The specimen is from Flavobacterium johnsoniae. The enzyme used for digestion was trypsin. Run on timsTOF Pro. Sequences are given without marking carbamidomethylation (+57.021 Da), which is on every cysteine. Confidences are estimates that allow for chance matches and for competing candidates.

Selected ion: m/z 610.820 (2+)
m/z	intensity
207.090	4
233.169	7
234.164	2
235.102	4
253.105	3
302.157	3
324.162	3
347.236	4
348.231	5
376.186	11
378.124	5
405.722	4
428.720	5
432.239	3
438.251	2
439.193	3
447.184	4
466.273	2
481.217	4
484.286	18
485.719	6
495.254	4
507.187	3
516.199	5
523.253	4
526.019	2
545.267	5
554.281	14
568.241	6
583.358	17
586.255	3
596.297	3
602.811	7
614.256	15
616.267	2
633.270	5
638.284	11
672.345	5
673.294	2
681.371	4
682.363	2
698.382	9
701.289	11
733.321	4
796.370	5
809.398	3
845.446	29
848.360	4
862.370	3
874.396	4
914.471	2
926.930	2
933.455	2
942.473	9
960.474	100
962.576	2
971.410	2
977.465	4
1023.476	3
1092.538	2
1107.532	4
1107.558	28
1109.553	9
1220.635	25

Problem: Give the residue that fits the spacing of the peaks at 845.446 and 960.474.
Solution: Subtraction gives 115.028, which matches the residue mass of aspartate (D) (115.027).

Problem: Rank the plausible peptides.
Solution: LFDFDVHSLK 0.99

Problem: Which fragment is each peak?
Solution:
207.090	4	?
233.169	7	a2
234.164	2	?
235.102	4	?
253.105	3	?
302.157	3	?
324.162	3	?
347.236	4	y3
348.231	5	?
376.186	11	b3
378.124	5	?
405.722	4	?
428.720	5	?
432.239	3	?
438.251	2	?
439.193	3	int. DVHS
447.184	4	?
466.273	2	y4-H2O
481.217	4	b8²⁺
484.286	18	y4
485.719	6	?
495.254	4	?
507.187	3	?
516.199	5	?
523.253	4	b4
526.019	2	?
545.267	5	y9-H2O²⁺
554.281	14	y9²⁺
568.241	6	?
583.358	17	y5
586.255	3	?
596.297	3	?
602.811	7	?
614.256	15	?
616.267	2	?
633.270	5	?
638.284	11	b5
672.345	5	?
673.294	2	?
681.371	4	?
682.363	2	?
698.382	9	y6
701.289	11	?
733.321	4	?
796.370	5	?
809.398	3	?
845.446	29	y7
848.360	4	?
862.370	3	?
874.396	4	b7
914.471	2	?
926.930	2	?
933.455	2	?
942.473	9	y8-H2O
960.474	100	y8
962.576	2	?
971.410	2	?
977.465	4	?
1023.476	3	?
1092.538	2	?
1107.532	4	?
1107.558	28	y9
1109.553	9	?
1220.635	25	p

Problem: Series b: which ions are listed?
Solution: b3, b4, b5, b7 and b8.